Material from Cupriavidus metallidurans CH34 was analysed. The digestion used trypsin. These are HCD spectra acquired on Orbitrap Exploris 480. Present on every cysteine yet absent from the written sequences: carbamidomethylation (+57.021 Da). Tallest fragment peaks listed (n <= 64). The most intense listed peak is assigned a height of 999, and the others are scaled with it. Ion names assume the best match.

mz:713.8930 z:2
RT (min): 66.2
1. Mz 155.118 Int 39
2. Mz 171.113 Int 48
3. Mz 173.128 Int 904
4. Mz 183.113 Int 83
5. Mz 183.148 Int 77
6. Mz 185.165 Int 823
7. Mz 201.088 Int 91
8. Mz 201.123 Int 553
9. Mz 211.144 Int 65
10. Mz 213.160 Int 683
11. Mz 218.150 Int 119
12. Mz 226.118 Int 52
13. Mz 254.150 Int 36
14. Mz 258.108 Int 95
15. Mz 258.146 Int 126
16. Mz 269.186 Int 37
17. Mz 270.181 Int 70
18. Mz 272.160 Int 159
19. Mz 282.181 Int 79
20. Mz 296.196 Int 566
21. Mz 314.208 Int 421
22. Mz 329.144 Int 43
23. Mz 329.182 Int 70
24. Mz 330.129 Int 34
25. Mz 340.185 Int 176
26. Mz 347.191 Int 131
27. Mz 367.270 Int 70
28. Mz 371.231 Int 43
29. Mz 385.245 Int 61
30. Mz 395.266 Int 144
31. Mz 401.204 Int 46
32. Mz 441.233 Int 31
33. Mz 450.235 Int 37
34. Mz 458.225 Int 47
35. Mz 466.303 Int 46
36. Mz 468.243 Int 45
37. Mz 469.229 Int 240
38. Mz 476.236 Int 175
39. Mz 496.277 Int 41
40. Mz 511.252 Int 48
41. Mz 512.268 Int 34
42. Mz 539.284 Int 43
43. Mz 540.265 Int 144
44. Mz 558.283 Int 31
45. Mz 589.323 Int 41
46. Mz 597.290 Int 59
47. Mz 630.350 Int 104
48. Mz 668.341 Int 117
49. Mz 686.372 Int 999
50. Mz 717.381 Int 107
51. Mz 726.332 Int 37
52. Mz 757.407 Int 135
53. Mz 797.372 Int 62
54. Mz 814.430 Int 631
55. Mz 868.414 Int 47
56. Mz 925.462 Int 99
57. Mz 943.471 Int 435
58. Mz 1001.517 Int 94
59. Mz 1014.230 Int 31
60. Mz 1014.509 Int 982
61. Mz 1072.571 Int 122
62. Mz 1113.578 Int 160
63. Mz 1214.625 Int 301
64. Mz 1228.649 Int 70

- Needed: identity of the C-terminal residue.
  Lysine, i.e. K.

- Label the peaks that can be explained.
  218.15 y2 +AK
347.19 y3 +E
476.24 y4 +E
589.32 y5 +L
686.37 y6 +P
757.41 y7 +A
814.43 y8 +G
943.47 y9 +E
1014.51 y10 +A
1113.58 y11 +V
1214.63 y12 +T
213.16 b2 +LV
314.21 b3 +T
201.12 y2-NH3
329.18 y3-H2O
458.23 y4-H2O
925.46 y9-H2O
296.20 b3-H2O
395.27 b4-H2O
466.30 b5-H2O
185.17 a2
171.11 int(VA)
183.15 int(PL-CO)
201.09 int(AE)
211.14 int(PL)
226.12 int(GAP)
254.15 int(TVA-H2O)
258.11 int(AEG)
272.16 int(TVA)
282.18 int(APL)
329.14 int(AEGA)
330.13 int(EEA)
340.19 int(PLE)
371.23 int(VTVA)
401.20 int(TVAE)
469.23 int(PLEE)
540.27 int(PLEEA)

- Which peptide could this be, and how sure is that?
  LVTVAEGAPLEEAK - 0.99